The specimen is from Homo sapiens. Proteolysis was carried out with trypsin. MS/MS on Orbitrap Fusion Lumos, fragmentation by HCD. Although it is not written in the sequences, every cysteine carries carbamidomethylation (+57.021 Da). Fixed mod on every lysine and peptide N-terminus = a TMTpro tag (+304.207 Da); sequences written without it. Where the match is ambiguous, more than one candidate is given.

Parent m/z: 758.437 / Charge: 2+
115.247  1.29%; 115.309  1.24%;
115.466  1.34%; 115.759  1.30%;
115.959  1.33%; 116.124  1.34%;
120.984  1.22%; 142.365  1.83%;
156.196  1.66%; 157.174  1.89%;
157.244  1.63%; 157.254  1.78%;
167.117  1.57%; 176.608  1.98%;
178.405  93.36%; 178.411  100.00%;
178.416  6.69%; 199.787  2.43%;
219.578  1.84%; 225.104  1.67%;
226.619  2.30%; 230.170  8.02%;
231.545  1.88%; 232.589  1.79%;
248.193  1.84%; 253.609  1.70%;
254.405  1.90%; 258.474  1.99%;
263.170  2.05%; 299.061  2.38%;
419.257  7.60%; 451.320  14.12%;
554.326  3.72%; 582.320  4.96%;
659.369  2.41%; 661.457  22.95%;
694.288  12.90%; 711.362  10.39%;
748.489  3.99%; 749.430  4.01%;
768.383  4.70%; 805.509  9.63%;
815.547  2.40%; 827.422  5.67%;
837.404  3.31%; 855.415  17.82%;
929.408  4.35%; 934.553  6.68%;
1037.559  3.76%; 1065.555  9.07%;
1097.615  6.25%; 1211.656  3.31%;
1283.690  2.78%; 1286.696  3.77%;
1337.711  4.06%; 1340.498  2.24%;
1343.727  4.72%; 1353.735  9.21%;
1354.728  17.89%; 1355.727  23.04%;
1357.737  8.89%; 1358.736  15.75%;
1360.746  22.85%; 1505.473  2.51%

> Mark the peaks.
661.46 -> y_3; 855.42 -> b_5; 451.32 -> y_1; 711.36 -> b_3; 805.51 -> y_5; 1065.56 -> b_7; 419.26 -> b_1; 934.55 -> y_6; 1097.62 -> y_7; 827.42 -> a_5; 582.32 -> b_2; 768.38 -> b_4; 749.43 -> precursor-H2O²⁺; 748.49 -> y_4; 1037.56 -> a_7; 554.33 -> a_2; 837.40 -> b_5-H2O

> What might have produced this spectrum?
NYEGSPIK (prob. 0.99)

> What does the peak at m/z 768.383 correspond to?
The peak at m/z 768.383 belongs to b_4, i.e. the first 4 residues (NYEG), charge 1+.

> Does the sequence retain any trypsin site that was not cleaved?
No site was missed.

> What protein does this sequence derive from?
Nucleophosmin (NPM1, P06748), residues 66 to 73.